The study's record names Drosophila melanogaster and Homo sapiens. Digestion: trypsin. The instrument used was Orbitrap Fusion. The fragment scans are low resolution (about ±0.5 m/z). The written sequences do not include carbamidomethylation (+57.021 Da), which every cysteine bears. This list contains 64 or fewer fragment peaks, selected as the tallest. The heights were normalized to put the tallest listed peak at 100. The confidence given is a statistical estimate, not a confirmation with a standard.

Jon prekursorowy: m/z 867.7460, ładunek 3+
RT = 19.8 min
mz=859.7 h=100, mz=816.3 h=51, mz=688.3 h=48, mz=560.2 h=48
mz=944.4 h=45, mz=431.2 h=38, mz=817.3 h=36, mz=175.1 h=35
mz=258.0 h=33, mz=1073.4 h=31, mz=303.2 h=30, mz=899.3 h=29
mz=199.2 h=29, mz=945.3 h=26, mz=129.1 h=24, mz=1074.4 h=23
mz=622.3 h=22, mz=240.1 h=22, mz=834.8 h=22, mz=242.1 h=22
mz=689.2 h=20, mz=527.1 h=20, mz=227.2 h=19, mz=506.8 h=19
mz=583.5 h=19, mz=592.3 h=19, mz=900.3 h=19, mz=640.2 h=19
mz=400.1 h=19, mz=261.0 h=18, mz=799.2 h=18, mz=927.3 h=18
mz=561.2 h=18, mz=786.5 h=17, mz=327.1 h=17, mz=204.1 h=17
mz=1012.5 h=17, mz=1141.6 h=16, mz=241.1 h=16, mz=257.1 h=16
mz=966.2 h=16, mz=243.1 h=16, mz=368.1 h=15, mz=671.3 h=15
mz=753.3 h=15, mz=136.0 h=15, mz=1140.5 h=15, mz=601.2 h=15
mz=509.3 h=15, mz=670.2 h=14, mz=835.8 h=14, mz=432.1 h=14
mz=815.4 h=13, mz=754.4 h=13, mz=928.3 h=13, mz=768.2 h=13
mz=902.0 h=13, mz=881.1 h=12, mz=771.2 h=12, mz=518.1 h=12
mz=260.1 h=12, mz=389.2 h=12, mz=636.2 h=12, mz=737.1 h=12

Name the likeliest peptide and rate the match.
1) LIGQEETQLQMEQEQQQEQQR: 99%

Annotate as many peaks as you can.
175.1 → y1
199.2 → a2
227.2 → b2
303.2 → y2
431.2 → y3
432.1 → y3 M+1
560.2 → y4
561.2 → y4 M+1
601.2 → y9++
636.2 → b11++
670.2 → b6
671.3 → y5-NH3
688.3 → y5
689.2 → y5 M+1
753.3 → b7-H2O
816.3 → y6
899.3 → b8
900.3 → b8 M+1
944.4 → y7
945.3 → y7 M+1
1012.5 → b9
1073.4 → y8
1074.4 → y8 M+1
1140.5 → b10

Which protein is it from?
SD06626p (Chro, Q8T9D1, Drosophila melanogaster), residues 710 to 730; the same sequence is also encoded elsewhere (other genes: 1).